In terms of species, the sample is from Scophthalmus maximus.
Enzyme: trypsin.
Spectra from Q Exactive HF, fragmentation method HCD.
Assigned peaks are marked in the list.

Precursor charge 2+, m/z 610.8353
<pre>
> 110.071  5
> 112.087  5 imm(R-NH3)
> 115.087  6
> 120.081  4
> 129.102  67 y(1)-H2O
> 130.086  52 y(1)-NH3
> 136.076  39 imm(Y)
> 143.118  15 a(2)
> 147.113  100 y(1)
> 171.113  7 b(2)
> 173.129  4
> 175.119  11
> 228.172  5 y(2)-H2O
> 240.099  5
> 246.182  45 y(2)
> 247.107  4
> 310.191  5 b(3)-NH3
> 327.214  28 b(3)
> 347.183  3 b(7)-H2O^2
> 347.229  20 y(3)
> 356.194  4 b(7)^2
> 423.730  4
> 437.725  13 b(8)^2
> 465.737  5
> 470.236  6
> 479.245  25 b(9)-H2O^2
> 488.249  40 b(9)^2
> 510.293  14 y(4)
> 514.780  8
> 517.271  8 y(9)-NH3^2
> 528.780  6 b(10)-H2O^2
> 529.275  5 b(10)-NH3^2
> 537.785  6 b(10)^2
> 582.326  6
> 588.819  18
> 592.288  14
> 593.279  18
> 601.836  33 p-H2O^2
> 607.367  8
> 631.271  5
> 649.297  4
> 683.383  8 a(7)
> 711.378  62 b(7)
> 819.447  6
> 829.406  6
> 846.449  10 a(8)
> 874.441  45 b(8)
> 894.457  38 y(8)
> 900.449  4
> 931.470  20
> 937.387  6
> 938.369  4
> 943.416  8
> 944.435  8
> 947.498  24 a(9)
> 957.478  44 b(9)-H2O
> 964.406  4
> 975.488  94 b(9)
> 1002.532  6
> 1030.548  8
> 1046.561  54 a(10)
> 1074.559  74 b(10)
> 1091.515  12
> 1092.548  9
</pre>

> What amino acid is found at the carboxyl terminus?
K, that is, lysine.

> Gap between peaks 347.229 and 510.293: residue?
Delta = 163.064; match: tyrosine (Y) (residue mass 163.063).

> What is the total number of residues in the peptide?
Residues: 11.

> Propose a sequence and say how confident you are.
GLRPGTEYTVK
Confidence: confident
Also possible: none found

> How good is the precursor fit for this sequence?
The mass error is 0.0 ppm, as the calculated m/z is 610.8353.